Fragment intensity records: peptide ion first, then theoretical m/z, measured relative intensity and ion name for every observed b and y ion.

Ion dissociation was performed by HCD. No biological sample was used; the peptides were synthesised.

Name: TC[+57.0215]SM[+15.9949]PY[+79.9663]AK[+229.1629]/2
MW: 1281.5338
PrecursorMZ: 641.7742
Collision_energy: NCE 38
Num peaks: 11
262.086 20 b2
349.118 20 b3
376.276 20 y1
394.201 100 y4 2+
447.313 17 y2
467.719 6 y5 2+
496.153 3 b4
690.343 8 y3
787.395 98 y4
934.431 2 y5
1021.463 2 y6

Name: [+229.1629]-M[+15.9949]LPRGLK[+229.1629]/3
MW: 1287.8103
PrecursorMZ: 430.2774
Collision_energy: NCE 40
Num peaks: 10
245.184 2 y2 2+
351.745 4 y4 2+
376.276 100 y1
377.206 26 b1
400.271 58 y5 2+
456.813 30 y6 2+
489.360 24 y2
490.290 12 b2
546.381 93 y3
799.535 2 y5

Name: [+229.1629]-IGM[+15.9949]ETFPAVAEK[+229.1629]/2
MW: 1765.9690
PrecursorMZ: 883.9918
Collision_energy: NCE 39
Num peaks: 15
343.254 68 b1
376.276 100 y1
400.276 42 b2
505.318 42 y2
547.311 4 b3
576.355 65 y3
675.424 20 y4
676.354 4 b4
746.461 8 y5
777.401 8 b5
843.514 85 y6
924.470 6 b6
990.582 19 y7
1091.630 7 y8
1220.672 5 y9

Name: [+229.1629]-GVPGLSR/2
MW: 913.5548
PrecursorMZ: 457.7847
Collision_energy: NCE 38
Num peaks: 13
175.119 74 y1
262.151 7 y2
265.158 3 y5 2+
287.192 37 b1
375.235 2 y3
386.260 100 b2
432.257 5 y4
483.313 3 b3
529.309 53 y5
540.334 88 b4
628.378 6 y6
653.418 34 b5
740.450 17 b6

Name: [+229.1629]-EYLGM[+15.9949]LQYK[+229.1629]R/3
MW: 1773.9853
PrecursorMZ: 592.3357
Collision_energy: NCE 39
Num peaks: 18
175.119 72 y1
266.692 7 y2 2+
348.224 7 y3 2+
359.213 61 b1
412.253 13 y4 2+
468.795 28 y5 2+
522.276 70 b2
532.377 4 y2
542.313 11 y6 2+
627.366 6 y8 2+
635.360 39 b3
692.382 100 b4
695.440 7 y3
708.897 4 y9 2+
823.499 7 y4
839.417 15 b5
936.583 6 y5
952.501 6 b6

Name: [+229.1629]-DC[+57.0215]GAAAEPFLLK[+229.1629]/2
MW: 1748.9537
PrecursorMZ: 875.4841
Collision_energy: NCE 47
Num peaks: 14
345.197 77 b1
376.276 68 y1
489.360 33 y2
505.228 33 b2
562.249 63 b3
602.444 14 y3
633.286 100 b4
704.323 95 b5
749.512 4 y4
775.361 52 b6
846.565 14 y5
904.403 39 b7
1001.456 5 b8
1148.524 3 b9

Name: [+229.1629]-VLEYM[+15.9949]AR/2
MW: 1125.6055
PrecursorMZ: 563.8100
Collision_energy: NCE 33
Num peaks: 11
175.119 88 y1
246.156 21 y2
329.239 81 b1
393.191 2 y3
442.323 26 b2
571.365 100 b3
685.297 5 y5
734.429 50 b4
798.381 19 y6
881.464 14 b5
952.501 7 b6

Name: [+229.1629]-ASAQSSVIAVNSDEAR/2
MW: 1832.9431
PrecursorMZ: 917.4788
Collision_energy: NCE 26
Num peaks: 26
175.119 31 y1
246.156 68 y2
301.207 55 b1
375.199 100 y3
388.239 29 b2
459.276 35 b3
490.226 7 y4
577.258 11 y5
587.335 46 b4
674.367 20 b5
691.301 32 y6
761.399 22 b6
790.369 19 y7
860.468 48 b7
861.406 47 y8
973.552 56 b8
974.490 43 y9
1044.589 28 b9
1073.559 12 y10
1143.657 28 b10
1160.591 15 y11
1247.623 24 y12
1459.759 26 b13
1533.750 21 y15
1588.802 14 b14
1659.839 5 b15